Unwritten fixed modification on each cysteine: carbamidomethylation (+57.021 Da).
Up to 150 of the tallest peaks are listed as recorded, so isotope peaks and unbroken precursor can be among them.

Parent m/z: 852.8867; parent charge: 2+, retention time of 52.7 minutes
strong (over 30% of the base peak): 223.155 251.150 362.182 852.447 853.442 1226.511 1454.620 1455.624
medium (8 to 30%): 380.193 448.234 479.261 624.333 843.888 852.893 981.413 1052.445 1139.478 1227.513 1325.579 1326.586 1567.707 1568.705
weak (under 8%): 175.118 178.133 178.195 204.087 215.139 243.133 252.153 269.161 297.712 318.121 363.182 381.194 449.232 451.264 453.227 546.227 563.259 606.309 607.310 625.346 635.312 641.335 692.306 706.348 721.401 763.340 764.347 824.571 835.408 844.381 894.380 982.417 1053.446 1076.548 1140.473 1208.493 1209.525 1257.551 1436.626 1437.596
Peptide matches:
1. HLEVSSASMAEDLCR (0.99)
PTMs: only the fixed ones
Precursor error: -1.1 ppm
Share of listed intensity explained: 72%
Precursor neutral mass: 1703.759 Da
Order taken from the database: L13-C14
Marked peaks: 175.118 is y1 | 215.139 is internal LE-28 | 223.155 is a2 | 243.133 is internal LE | 251.150 is b2 | 252.153 is b2 isotope | 318.121 is y2-17 | 362.182 is b3-18 | 363.182 is b3-18 isotope | 380.193 is b3 | 381.194 is b3 isotope | 448.234 is y3 | 451.264 is a4 | 479.261 is b4 | 563.259 is y4 | 635.312 is b6-18 | 692.306 is y5 | 706.348 is b7-18 | 763.340 is y6 | 764.347 is y6 isotope | 843.888 is precursor-18(2+) | 852.893 is precursor(2+) | 894.380 is y7 | 981.413 is y8 | 982.417 is y8 isotope | 1052.445 is y9 | 1053.446 is y9 isotope | 1139.478 is y10 | 1140.473 is y10 isotope | 1208.493 is y11-18 | 1226.511 is y11 | 1227.513 is y11 isotope | 1257.551 is b12 | 1325.579 is y12 | 1326.586 is y12 isotope | 1436.626 is y13-18 | 1437.596 is y13-17 | 1454.620 is y13 | 1455.624 is y13 isotope | 1567.707 is y14 | 1568.705 is y14 isotope

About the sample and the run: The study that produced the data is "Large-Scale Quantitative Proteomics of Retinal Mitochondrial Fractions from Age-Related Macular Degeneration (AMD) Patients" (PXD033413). The origin of the sample is Homo sapiens. The proteins had been digested by trypsin. The peptides were measured on Orbitrap Fusion Lumos.